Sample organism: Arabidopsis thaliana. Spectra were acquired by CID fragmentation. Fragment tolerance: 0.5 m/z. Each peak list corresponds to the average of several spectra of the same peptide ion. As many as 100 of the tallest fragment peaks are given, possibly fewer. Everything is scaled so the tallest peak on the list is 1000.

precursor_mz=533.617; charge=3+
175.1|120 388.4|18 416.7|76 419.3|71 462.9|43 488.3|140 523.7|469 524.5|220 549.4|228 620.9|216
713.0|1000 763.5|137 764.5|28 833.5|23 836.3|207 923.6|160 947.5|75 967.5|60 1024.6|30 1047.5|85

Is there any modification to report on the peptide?
Yes (an iTRAQ 8-plex tag on the N-terminus and carbamidomethylation on C5).

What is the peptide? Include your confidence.
* (+304.21)-TLLMC(+57.02)MGEALR 99%

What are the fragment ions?
y1 +R 175.1
y4 +EAL 488.3
y7 +C(+57.02)MG 836.3
y8 +M 967.5
b4 763.5
b5 +C(+57.02) 923.6
b8 2+ +MGE 620.9
b10 2+ +AL 713.0
b4 M+1 764.5

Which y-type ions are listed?
y1, y4, y7 and y8.

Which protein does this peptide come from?
Sedoheptulose-1,7-bisphosphatase, chloroplastic (At3g55800, P46283), residues 95 to 105.